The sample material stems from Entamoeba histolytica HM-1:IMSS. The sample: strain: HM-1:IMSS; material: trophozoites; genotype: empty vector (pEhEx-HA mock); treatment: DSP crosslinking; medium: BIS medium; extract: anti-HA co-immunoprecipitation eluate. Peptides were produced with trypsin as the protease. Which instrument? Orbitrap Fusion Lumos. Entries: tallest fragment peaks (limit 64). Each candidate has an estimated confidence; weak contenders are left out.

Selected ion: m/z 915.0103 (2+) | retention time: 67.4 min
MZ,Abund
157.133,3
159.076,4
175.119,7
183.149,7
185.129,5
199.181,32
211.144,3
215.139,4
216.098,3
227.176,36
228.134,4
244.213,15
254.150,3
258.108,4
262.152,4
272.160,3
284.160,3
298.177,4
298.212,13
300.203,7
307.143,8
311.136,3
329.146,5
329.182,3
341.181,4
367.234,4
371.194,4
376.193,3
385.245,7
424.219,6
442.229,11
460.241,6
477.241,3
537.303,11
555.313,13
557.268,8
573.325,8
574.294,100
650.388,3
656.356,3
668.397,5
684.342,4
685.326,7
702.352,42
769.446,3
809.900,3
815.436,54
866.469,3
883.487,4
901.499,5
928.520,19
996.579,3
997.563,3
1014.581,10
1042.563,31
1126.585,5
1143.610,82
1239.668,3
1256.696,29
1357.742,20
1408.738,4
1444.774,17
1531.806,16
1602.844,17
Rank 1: ILASSTITNIIQPTNSR
Confidence: confident, 99%
Could also be: n/a
PTMs: none | Molecular formula: C78H137N23O27 | Calculated monoisotopic mass: 1828.0054 Da | Precursor error: +0.3 ppm | Intensity explained: 85% | Bond coverage: 15 of 16 | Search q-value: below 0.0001 | Source protein: Rho guanine nucleotide exchange factor, putative (EHI_039480, C4M8C8) | Taxon: Entamoeba histolytica | Precursor neutral mass: 1828.006 Da
What each peak is:
ion	m/z
y5	574.294
y10	1143.610
y7	815.436
y6	702.352
b2	227.176
a2	199.181
y9	1042.563
y11	1256.696
y12	1357.742
y8	928.520
y13	1444.774
y15	1602.844
y14	1531.806
b3	298.212
b6-H2O	555.313
b10	1014.581
y5-NH3	557.268
b6	573.325
y6-NH3	685.326
y1	175.119
b4	385.245
b9	901.499
y10-NH3	1126.585
internal-LA	185.129
b7-H2O	668.397
y6-H2O	684.342
internal-NI	228.134
b9-H2O	883.487
internal-TI	215.139
y2	262.152
internal-AS	159.076
b4-H2O	367.234
internal-ITN	329.182
internal-TN	216.098
internal-LAS	272.160
b8-H2O	769.446
y11-NH3	1239.668
y4	477.241
internal-LA-CO	157.133
internal-LAS-H2O	254.150
y3	376.193
b10-H2O	996.579
b10-NH3	997.563